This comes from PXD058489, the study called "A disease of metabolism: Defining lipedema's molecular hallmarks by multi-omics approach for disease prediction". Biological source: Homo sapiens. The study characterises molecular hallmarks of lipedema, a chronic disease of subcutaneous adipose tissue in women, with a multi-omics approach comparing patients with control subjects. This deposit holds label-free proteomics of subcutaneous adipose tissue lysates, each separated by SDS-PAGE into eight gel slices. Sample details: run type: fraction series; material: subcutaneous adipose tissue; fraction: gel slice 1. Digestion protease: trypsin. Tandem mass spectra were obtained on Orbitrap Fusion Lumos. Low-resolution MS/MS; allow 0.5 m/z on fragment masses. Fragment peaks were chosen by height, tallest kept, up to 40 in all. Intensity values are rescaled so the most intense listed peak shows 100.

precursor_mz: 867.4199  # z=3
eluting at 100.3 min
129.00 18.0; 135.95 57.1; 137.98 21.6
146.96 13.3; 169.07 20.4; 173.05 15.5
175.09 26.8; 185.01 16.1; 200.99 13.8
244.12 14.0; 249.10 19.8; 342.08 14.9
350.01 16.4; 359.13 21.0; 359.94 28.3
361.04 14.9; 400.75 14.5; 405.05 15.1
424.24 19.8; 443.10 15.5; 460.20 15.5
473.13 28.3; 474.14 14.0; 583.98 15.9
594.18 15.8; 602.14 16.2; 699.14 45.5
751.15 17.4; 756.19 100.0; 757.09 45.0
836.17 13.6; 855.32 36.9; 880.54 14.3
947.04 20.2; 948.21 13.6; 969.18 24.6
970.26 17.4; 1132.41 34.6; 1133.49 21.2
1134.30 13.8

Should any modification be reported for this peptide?
Yep: oxidation on M5.

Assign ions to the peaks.
- 175.09: y1 +R
- 359.13: y3 +PS
- 473.13: y4 +N
- 602.14: y5 +E
- 699.14: y6 +P
- 350.01: y6^2
- 756.19: y7 +G
- 855.32: y8 +V
- 969.18: y9 +N
- 1132.41: y10 +Y
- 405.05: b3 +LYQ
- 751.15: b6 +AM[Oxidation]Q
- 342.08: y3-17
- 249.10: a2
- 135.95: imm. Y
- 757.09: y7+i
- 970.26: y9+i
- 1133.49: y10+i

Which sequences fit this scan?
LYQAM[Oxidation]QPVYTSGIYNVGPENPSR
Confidence in the match: confident
Other possibilities: n/a

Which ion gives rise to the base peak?
mz=756.19; ion=y7; description=the last 7 residues (GPENPSR), charge 1+

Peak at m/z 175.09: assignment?
m/z 175.09 is assigned as y1, that is, the last residue (R), charge 1+.

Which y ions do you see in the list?
y1, y3, y4, y5, y6, y7, y8, y9 and y10.

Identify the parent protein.
Tensin-3 (TNS3, Q68CZ2), residues 203 to 225.